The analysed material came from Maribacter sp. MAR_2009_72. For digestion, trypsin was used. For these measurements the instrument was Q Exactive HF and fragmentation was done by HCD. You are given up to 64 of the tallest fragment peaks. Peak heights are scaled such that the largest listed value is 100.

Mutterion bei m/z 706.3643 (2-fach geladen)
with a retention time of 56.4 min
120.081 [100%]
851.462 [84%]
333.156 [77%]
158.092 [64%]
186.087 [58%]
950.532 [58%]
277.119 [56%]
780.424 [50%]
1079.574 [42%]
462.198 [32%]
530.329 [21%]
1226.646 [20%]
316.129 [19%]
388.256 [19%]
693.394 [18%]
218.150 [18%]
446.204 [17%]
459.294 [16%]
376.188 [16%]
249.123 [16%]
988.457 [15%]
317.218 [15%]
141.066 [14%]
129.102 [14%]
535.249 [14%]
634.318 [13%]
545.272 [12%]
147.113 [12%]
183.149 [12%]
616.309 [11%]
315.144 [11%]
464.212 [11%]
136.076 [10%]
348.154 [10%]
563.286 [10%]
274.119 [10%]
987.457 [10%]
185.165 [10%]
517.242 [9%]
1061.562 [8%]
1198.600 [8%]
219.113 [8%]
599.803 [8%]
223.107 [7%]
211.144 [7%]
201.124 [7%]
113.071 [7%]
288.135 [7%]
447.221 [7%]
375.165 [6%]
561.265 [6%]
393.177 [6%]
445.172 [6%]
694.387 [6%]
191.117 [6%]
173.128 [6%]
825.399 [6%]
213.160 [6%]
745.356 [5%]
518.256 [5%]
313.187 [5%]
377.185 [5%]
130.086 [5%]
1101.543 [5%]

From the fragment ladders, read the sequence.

Precursor m/z 706.3643 at 2+ works out to 1410.714 Da neutral mass.

The y series is read from the C-terminus and starts from water plus a proton (19.018):
y1 147.113: +128.095 = K
y2 218.150: +71.037 = A
y3 317.218: +99.068 = V
y4 388.256: +71.038 = A
y5 459.294: +71.038 = A
y6 530.329: +71.035 = A
y7 693.394: +163.065 = Y
y8 780.424: +87.030 = S
y9 851.462: +71.038 = A
y10 950.532: +99.070 = V
y11 1079.574: +129.042 = E
y12 1226.646: +147.072 = F
Subtract the last y ion from the whole peptide (MH+): 185.08 = maybe A + N, or G + Q; order not shown

b series (read from the N-terminus; start 1.007, a proton):
b2 186.087: +185.080 = maybe A + N, or G + Q; order not shown
b3 333.156: +147.069 = F
b4 462.198: +129.042 = E
b5 561.265: +99.067 = V

Sequence with mass gaps: <gap 185.080>FEVASYAAAVAK.

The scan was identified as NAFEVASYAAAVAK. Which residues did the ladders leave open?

Gap 185.080 -> NA (185.080)
The whole peptide comes to 1410.714 Da, against 1410.714 measured.

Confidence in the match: 0.99
What each peak is:
y1+ +K 147.113
y2+ +A 218.150
y3+ +V 317.218
y4+ +A 388.256
y5+ +A 459.294
y6+ +A 530.329
y7+ +Y 693.394
y8+ +S 780.424
y9+ +A 851.462
y10+ +V 950.532
y11+ +E 1079.574
y12+ +F 1226.646
b2+ +NA 186.087
b3+ +F 333.156
b4+ +E 462.198
b5+ +V 561.265
y1-H2O+ 129.102
y1-NH3+ 130.086
y2-NH3+ 201.124
y11-H2O+ 1061.562
b3-H2O+ 315.144
b3-NH3+ 316.129
b4-NH3+ 445.172
a2+ 158.092
int. AF-CO 191.117
int. AF 219.113
int. FE-CO 249.123
int. FE 277.119
int. AAAV 313.187
int. AFE 348.154
int. FEV 376.188
int. YAAA 377.185
int. ASYA 393.177
int. AFEV 447.221
imm(F) 120.081
imm(Y) 136.076